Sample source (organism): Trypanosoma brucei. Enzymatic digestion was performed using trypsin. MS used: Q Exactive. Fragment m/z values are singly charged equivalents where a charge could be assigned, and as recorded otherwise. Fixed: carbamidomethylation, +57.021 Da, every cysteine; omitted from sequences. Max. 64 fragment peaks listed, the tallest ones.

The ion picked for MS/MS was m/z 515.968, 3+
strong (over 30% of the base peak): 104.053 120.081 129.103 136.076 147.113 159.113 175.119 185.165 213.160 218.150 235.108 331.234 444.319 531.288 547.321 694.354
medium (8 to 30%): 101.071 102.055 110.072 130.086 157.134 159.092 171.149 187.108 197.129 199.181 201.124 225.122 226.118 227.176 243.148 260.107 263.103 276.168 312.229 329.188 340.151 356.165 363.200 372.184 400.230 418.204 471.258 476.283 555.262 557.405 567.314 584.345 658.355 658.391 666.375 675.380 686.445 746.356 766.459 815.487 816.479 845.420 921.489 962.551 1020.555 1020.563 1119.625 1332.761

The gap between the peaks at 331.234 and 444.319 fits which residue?
Observed difference: 113.085. Matching residue: leucine or isoleucine (L/I). Residue mass: 113.084.

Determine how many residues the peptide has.
Length: 13 residues.

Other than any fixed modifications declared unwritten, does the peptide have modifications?
No, nothing to report.

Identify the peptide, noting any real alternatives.
VNKEIFEEIILAK (0.99)

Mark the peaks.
{"E immonium": 102.06, "F immonium": 120.08, "y_1-H2O": 129.10, "y_1-NH3": 130.09, "y_1": 147.11, "y_2-NH3": 201.12, "y_2": 218.15, "y_3": 331.23, "y_4": 444.32, "b_4": 471.26, "y_5": 557.41, "b_5-NH3": 567.31, "b_5": 584.35, "y_6": 686.45, "y_7": 815.49, "y_8": 962.55}

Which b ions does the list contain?
b4 and b5.

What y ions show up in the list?
y1, y2, y3, y4, y5, y6, y7 and y8.

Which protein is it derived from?
Protein kinase, putative (Tb10.389.1730, Q389D8), residues 53 to 65.

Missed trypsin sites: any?
1; cleavage was missed after K3.